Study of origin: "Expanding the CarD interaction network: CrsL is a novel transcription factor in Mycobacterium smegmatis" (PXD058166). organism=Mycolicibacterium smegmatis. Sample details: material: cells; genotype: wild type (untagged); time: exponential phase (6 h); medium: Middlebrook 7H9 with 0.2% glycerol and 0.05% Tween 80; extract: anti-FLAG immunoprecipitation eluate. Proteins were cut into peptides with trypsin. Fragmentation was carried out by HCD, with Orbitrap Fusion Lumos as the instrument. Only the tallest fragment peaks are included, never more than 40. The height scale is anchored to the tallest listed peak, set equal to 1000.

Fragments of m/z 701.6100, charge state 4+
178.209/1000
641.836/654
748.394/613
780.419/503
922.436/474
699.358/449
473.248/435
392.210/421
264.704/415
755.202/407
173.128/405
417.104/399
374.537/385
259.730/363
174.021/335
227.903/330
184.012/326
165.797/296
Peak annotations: 392.210 y4, 641.836 b12²⁺, 748.394 b14²⁺, 780.419 y7
Match: SGIQVRLGEDNINVVEGNEQFISASK
Est. probability: 60%